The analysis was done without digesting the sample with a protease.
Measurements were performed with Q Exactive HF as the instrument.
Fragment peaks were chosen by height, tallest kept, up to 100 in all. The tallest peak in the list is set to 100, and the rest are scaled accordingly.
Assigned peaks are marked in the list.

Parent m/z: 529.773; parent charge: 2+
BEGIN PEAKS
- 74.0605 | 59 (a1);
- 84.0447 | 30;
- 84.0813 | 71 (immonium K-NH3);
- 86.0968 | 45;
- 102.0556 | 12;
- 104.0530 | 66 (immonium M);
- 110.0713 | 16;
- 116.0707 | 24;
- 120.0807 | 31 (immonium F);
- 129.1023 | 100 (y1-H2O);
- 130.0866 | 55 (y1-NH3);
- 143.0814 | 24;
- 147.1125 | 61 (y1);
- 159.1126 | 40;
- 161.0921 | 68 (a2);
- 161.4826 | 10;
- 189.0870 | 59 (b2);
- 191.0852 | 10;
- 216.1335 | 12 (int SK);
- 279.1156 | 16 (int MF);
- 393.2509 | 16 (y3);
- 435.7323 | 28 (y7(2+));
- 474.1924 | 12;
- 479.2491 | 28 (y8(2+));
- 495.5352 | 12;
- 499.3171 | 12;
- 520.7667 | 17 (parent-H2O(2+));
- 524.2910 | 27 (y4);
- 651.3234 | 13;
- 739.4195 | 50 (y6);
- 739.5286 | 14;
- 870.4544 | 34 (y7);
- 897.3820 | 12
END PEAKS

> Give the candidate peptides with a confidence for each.
- TSMSKMFVK (very strong)

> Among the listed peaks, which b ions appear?
b2.

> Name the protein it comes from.
Sarcoplasmic/endoplasmic reticulum calcium ATPase 2 (ATP2A2, P16615), residues 506 to 514.

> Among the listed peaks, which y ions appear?
y1, y3, y4, y6, y7 and y8.